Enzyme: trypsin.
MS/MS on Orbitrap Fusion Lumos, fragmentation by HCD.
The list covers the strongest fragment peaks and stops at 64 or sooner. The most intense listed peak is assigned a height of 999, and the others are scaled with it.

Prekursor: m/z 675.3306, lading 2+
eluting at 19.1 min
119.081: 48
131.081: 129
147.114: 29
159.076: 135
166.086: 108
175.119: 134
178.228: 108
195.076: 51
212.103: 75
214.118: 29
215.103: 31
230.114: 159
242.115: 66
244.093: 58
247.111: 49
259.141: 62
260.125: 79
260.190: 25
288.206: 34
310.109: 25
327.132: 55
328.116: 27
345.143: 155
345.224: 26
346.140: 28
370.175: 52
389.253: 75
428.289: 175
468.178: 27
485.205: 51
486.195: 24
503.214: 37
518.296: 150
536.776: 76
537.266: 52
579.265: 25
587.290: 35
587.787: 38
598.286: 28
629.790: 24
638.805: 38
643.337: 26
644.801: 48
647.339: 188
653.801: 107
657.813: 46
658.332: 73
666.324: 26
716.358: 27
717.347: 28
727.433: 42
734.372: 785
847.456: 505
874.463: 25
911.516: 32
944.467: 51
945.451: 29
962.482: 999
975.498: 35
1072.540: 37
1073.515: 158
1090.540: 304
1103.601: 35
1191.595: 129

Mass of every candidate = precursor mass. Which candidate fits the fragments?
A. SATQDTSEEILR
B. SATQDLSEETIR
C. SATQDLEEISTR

Candidate B.

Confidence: almost certain
Fragment ions:
962.482: y8
734.372: y6
847.456: y7
1090.540: y9
647.339: y5
230.114: TQ internal
1073.515: y9-NH3
345.143: TQD internal
518.296: y4
159.076: b2
175.119: y1
131.081: a2
1191.595: y10
260.125: b3
536.776: y9-H2O^2+
389.253: y3
212.103: TQ-H2O internal
242.115: b3-H2O
244.093: QD internal
327.132: TQD-H2O internal
537.266: y9-NH3^2+
370.175: b4-H2O
485.205: b5-H2O
944.467: y8-H2O
587.787: y10-NH3^2+
503.214: b5
1072.540: y9-H2O
587.290: y10-H2O^2+
288.206: y2
945.451: y8-NH3
598.286: b6-H2O
717.347: y6-NH3
716.358: y6-H2O
666.324: precursor-H2O^2+